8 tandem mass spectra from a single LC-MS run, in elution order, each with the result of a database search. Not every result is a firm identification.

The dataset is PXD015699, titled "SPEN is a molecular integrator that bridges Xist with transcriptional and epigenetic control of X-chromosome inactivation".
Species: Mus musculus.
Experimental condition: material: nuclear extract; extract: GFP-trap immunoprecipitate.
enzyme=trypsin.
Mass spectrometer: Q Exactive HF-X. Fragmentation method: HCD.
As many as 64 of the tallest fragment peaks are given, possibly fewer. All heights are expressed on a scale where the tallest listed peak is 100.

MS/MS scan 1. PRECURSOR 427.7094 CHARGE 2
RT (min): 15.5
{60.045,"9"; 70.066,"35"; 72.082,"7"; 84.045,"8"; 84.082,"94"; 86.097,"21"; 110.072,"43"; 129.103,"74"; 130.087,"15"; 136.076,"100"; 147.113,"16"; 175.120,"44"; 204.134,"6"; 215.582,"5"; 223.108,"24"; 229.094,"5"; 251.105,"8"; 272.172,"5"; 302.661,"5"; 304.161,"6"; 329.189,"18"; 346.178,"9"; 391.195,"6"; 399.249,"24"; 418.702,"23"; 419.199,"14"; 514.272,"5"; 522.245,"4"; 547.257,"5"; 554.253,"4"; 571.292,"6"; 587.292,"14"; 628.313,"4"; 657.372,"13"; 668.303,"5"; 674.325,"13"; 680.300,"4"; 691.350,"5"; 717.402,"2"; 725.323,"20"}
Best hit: YGSRSER, about even, 50% or YSGRSER, less likely, 5%
Neutral mass: 853.404 Da
Matched peaks (best match):
{60.045,"9" imm S; 70.066,"35" unassigned; 72.082,"7" unassigned; 84.045,"8" imm E-H2O; 84.082,"94" unassigned; 86.097,"21" unassigned; 110.072,"43" unassigned; 129.103,"74" unassigned; 130.087,"15" unassigned; 136.076,"100" imm Y; 147.113,"16" unassigned; 175.120,"44" y1; 204.134,"6" unassigned; 215.582,"5" unassigned; 223.108,"24" unassigned; 229.094,"5" unassigned; 251.105,"8" unassigned; 272.172,"5" unassigned; 302.661,"5" unassigned; 304.161,"6" y2; 329.189,"18" unassigned; 346.178,"9" y6++; 391.195,"6" y3; 399.249,"24" unassigned; 418.702,"23" parent-H2O++; 419.199,"14" parent-NH3++; 514.272,"5" unassigned; 522.245,"4" unassigned; 547.257,"5" unassigned; 554.253,"4" unassigned; 571.292,"6" unassigned; 587.292,"14" unassigned; 628.313,"4" unassigned; 657.372,"13" unassigned; 668.303,"5" unassigned; 674.325,"13" y6-NH3; 680.300,"4" b6; 691.350,"5" y6; 717.402,"2" unassigned; 725.323,"20" unassigned}

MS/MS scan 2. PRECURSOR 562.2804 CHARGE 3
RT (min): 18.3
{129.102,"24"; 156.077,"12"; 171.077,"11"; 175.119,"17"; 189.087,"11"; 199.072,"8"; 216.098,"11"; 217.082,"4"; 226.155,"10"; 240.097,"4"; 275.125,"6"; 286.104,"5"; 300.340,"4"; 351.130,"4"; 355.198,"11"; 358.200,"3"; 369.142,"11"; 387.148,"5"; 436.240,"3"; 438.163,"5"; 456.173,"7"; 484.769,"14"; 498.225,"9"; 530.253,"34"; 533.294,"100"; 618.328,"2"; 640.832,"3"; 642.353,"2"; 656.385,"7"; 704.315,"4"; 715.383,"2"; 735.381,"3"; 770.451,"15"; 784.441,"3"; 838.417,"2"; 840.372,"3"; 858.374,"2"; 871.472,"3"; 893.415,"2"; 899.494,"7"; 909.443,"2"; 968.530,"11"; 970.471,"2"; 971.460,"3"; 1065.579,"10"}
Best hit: ESSTSQPPSQAGPQKR, almost certain, 99%
Calculated mass: 1683.8176 Da | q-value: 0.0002 | Protein's organism: Mus musculus | Neutral mass: 1683.819 Da | Residues the ladder does not order: E1-S2, S3-T4, S5-Q6, A11-K15
Matched peaks:
{129.102,"24" unassigned; 156.077,"12" unassigned; 171.077,"11" unassigned; 175.119,"17" y1; 189.087,"11" a2; 199.072,"8" b2-H2O; 216.098,"11" internal SQ; 217.082,"4" b2; 226.155,"10" unassigned; 240.097,"4" unassigned; 275.125,"6" unassigned; 286.104,"5" b3-H2O; 300.340,"4" unassigned; 351.130,"4" unassigned; 355.198,"11" unassigned; 358.200,"3" unassigned; 369.142,"11" unassigned; 387.148,"5" b4-H2O; 436.240,"3" y8++; 438.163,"5" unassigned; 456.173,"7" unassigned; 484.769,"14" y9++; 498.225,"9" unassigned; 530.253,"34" unassigned; 533.294,"100" y10++; 618.328,"2" unassigned; 640.832,"3" y12++; 642.353,"2" unassigned; 656.385,"7" y6; 704.315,"4" unassigned; 715.383,"2" unassigned; 735.381,"3" unassigned; 770.451,"15" unassigned; 784.441,"3" y7; 838.417,"2" unassigned; 840.372,"3" unassigned; 858.374,"2" unassigned; 871.472,"3" y8; 893.415,"2" unassigned; 899.494,"7" unassigned; 909.443,"2" unassigned; 968.530,"11" y9; 970.471,"2" unassigned; 971.460,"3" unassigned; 1065.579,"10" y10}

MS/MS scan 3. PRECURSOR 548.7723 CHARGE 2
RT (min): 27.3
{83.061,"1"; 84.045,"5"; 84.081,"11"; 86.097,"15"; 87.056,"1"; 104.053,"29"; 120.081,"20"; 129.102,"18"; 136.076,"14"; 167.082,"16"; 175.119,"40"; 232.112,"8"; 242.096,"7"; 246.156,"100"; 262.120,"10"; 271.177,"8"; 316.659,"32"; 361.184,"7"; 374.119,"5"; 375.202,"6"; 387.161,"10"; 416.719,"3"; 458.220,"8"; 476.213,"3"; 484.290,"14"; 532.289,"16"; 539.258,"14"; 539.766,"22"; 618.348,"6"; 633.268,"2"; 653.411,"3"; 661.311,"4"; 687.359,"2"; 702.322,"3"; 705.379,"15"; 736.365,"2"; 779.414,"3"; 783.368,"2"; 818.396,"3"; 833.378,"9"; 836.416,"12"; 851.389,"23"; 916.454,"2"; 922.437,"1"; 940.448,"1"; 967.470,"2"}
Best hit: unknown
Neutral mass: 1095.530 Da

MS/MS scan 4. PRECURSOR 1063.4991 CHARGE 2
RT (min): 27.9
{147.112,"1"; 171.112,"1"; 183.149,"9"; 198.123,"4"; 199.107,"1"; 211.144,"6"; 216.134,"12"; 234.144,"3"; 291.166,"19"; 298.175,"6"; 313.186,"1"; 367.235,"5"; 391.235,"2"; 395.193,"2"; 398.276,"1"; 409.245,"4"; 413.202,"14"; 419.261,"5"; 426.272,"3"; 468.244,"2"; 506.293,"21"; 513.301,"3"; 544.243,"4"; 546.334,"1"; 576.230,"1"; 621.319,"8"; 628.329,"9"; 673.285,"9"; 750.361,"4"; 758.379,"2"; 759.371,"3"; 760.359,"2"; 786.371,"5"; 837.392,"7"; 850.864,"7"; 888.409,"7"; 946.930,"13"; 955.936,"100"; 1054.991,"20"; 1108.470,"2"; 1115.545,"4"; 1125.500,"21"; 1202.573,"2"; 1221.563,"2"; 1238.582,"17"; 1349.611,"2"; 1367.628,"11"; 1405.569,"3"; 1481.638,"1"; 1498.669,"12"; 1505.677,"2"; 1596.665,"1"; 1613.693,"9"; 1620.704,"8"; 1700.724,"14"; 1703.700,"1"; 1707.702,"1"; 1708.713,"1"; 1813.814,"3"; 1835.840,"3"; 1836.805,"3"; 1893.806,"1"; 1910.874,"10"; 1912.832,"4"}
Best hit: SKPLSDMELNSSSEDSKGSK, almost certain, 99%
Calculated mass: 2124.9845 Da | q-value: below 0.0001 | Neutral mass: 2124.984 Da | Residues the ladder does not order: S1-K2
Matched peaks:
{147.112,"1" y1; 171.112,"1" unassigned; 183.149,"9" internal PL-CO; 198.123,"4" b2-H2O; 199.107,"1" b2-NH3; 211.144,"6" internal PL; 216.134,"12" b2; 234.144,"3" y2; 291.166,"19" y3; 298.175,"6" internal PLS; 313.186,"1" b3; 367.235,"5" unassigned; 391.235,"2" unassigned; 395.193,"2" unassigned; 398.276,"1" a4; 409.245,"4" b4-NH3; 413.202,"14" internal PLSD; 419.261,"5" y4; 426.272,"3" b4; 468.244,"2" unassigned; 506.293,"21" y5; 513.301,"3" b5; 544.243,"4" internal PLSDM; 546.334,"1" unassigned; 576.230,"1" unassigned; 621.319,"8" y6; 628.329,"9" b6; 673.285,"9" internal PLSDME; 750.361,"4" y7; 758.379,"2" unassigned; 759.371,"3" b7; 760.359,"2" unassigned; 786.371,"5" unassigned; 837.392,"7" y8; 850.864,"7" y16++; 888.409,"7" b8; 946.930,"13" b18++; 955.936,"100" y18++; 1054.991,"20" parent-NH3++; 1108.470,"2" y11-NH3; 1115.545,"4" b10; 1125.500,"21" y11; 1202.573,"2" b11; 1221.563,"2" y12-NH3; 1238.582,"17" y12; 1349.611,"2" y13-H2O; 1367.628,"11" y13; 1405.569,"3" unassigned; 1481.638,"1" y14-NH3; 1498.669,"12" y14; 1505.677,"2" b14; 1596.665,"1" y15-NH3; 1613.693,"9" y15; 1620.704,"8" b15; 1700.724,"14" y16; 1703.700,"1" unassigned; 1707.702,"1" unassigned; 1708.713,"1" unassigned; 1813.814,"3" y17; 1835.840,"3" b17; 1836.805,"3" unassigned; 1893.806,"1" unassigned; 1910.874,"10" y18; 1912.832,"4" unassigned}

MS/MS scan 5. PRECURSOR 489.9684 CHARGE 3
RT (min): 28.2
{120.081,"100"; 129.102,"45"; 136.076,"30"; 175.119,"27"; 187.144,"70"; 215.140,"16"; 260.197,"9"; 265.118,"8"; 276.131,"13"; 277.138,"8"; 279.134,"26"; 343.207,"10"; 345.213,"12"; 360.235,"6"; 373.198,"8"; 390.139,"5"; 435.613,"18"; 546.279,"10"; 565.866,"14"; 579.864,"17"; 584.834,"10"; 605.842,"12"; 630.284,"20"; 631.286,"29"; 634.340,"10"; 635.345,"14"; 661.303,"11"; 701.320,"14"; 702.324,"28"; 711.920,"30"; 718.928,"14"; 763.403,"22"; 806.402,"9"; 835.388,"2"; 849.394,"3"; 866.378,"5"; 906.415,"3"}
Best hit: no peptide assigned
Neutral mass: 1466.883 Da

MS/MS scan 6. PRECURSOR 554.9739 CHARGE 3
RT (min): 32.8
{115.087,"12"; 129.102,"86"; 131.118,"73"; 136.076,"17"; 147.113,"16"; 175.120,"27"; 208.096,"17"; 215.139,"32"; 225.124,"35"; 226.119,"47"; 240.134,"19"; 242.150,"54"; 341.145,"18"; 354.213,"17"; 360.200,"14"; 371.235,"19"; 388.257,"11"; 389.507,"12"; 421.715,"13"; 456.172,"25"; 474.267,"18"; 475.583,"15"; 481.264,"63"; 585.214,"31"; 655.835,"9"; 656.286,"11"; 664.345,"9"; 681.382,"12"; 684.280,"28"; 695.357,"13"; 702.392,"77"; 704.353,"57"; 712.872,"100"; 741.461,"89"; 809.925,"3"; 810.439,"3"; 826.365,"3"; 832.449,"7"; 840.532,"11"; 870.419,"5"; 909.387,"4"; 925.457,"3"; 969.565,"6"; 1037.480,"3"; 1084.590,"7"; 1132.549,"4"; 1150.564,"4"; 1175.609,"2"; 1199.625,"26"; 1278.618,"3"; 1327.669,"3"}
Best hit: not identified
Neutral mass: 1661.900 Da

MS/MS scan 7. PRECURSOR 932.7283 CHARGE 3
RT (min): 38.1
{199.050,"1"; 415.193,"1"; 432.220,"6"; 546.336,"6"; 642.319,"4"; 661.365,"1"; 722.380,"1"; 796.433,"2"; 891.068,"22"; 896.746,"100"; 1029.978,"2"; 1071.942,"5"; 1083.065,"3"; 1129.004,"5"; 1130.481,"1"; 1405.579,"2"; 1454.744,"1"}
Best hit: unidentified
Neutral mass: 2795.163 Da

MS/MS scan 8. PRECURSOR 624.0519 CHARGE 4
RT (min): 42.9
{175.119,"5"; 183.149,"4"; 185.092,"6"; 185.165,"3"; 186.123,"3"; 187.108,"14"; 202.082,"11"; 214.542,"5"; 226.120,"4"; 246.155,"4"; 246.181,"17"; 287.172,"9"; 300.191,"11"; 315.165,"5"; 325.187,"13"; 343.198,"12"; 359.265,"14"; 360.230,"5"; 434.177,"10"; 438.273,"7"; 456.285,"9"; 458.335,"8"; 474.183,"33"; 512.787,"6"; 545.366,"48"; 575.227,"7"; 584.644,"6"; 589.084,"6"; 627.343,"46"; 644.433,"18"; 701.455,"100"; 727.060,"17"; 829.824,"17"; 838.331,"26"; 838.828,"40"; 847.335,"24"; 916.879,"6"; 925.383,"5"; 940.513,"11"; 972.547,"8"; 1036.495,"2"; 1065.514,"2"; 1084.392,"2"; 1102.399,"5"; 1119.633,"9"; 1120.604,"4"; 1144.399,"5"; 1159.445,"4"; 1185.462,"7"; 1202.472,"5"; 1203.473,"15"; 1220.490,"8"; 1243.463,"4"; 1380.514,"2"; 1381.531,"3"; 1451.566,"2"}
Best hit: QNAHVDDDSHTPSSSDVGVSVIVK, highly likely, 90%
Calculated mass: 2492.1779 Da | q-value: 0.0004 | Neutral mass: 2492.178 Da | Residues the ladder does not order: Q1-T11, P12-D16, V23-K24
Matched peaks:
{175.119,"5" unassigned; 183.149,"4" unassigned; 185.092,"6" internal PS; 185.165,"3" unassigned; 186.123,"3" unassigned; 187.108,"14" internal VS; 202.082,"11" unassigned; 214.542,"5" unassigned; 226.120,"4" unassigned; 246.155,"4" unassigned; 246.181,"17" y2; 287.172,"9" unassigned; 300.191,"11" internal SVI; 315.165,"5" unassigned; 325.187,"13" unassigned; 343.198,"12" internal VGVS; 359.265,"14" y3; 360.230,"5" unassigned; 434.177,"10" b4-NH3; 438.273,"7" unassigned; 456.285,"9" unassigned; 458.335,"8" y4; 474.183,"33" internal PSSSD; 512.787,"6" unassigned; 545.366,"48" y5; 575.227,"7" unassigned; 584.644,"6" unassigned; 589.084,"6" unassigned; 627.343,"46" unassigned; 644.433,"18" y6; 701.455,"100" y7; 727.060,"17" unassigned; 829.824,"17" unassigned; 838.331,"26" b16-H2O++; 838.828,"40" b16-NH3++; 847.335,"24" b16++; 916.879,"6" unassigned; 925.383,"5" b18++; 940.513,"11" unassigned; 972.547,"8" unassigned; 1036.495,"2" unassigned; 1065.514,"2" unassigned; 1084.392,"2" unassigned; 1102.399,"5" unassigned; 1119.633,"9" unassigned; 1120.604,"4" unassigned; 1144.399,"5" unassigned; 1159.445,"4" unassigned; 1185.462,"7" unassigned; 1202.472,"5" b11-H2O; 1203.473,"15" b11-NH3; 1220.490,"8" b11; 1243.463,"4" unassigned; 1380.514,"2" unassigned; 1381.531,"3" unassigned; 1451.566,"2" unassigned}